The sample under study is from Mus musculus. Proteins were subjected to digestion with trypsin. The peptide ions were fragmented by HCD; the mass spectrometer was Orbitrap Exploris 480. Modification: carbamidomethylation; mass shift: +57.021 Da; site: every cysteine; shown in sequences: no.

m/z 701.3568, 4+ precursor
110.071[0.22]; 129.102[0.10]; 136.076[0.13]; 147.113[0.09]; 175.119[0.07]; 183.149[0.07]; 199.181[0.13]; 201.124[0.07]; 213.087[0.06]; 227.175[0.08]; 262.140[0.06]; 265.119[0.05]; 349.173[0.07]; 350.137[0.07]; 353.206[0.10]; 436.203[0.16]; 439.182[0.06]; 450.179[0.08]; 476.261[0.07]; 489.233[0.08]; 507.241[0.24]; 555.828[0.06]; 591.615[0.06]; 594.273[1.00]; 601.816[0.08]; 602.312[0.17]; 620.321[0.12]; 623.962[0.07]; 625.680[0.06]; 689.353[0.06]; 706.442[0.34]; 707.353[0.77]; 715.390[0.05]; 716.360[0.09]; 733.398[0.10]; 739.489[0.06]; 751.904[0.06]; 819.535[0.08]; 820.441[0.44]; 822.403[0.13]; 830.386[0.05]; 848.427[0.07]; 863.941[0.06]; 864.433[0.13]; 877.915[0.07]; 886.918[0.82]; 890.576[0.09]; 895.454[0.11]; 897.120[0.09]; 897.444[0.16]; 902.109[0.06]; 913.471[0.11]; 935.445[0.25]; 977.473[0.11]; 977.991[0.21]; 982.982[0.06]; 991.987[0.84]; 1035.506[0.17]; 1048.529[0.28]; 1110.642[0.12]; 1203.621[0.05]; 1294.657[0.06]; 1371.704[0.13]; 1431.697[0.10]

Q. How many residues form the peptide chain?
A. The peptide is 27 residues long.

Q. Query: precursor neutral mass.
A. 2801.398 Da; that is (m/z − 1.00728) times 4.

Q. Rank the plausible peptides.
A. LPGHAGSIN(+0.98)EVAFHPDEPIILSASSDK (0.99)

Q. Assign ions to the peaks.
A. 110.07 immonium H; 129.10 y1-H2O; 147.11 y1; 183.15 a2; 199.18 int(II-CO); 201.12 int(SI); 213.09 int(PD); 227.18 int(II); 262.14 y2; 349.17 y3; 436.20 y4; 439.18 int(PDEP); 476.26 b5; 489.23 b10(2+); 507.24 y5; 591.62 b17(3+); 594.27 y6; 602.31 b7-H2O; 620.32 b7; 623.96 b18(3+); 689.35 y7-H2O; 707.35 y7; 715.39 b8-H2O; 716.36 b14(2+); 733.40 b8; 820.44 y8; 822.40 b16(2+); 848.43 b9; 863.94 y16(2+); 877.92 b17-H2O(2+); 886.92 b17(2+); 897.12 y26(3+); 913.47 y17(2+); 935.45 b18(2+); 977.47 b10; 977.99 y18(2+); 982.98 b19-H2O(2+); 991.99 b19(2+); 1035.51 y19(2+); 1048.53 b20(2+); 1294.66 b13; 1371.70 y13; 1431.70 b14

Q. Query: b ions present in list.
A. b5, b7, b8, b9, b10, b13, b14, b16, b17, b18, b19 and b20.

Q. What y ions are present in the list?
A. y1, y2, y3, y4, y5, y6, y7, y8, y13, y16, y17, y18, y19 and y26.